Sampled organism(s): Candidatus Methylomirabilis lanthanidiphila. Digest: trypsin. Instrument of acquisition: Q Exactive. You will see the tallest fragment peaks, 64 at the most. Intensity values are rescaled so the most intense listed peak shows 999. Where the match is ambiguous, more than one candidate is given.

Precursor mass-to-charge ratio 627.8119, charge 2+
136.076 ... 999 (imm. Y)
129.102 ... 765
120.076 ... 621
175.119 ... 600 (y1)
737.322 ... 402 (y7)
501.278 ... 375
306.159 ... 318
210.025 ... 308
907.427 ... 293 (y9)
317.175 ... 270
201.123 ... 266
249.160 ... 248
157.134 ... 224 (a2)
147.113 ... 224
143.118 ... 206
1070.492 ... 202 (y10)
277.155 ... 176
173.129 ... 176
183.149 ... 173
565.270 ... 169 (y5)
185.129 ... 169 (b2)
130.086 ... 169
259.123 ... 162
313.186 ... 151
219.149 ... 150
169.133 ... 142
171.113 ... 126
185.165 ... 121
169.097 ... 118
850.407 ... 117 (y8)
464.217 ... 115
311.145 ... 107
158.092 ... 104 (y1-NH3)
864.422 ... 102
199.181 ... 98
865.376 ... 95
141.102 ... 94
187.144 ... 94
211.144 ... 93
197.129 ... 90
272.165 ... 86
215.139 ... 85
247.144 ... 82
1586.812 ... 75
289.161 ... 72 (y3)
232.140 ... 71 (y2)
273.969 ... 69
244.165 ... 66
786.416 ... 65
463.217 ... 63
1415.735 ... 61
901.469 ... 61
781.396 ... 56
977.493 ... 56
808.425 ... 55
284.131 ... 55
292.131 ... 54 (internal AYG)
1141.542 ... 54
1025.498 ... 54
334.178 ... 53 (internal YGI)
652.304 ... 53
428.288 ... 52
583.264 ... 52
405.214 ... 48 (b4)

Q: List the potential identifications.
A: LAYGIGDFEGGR [0.99]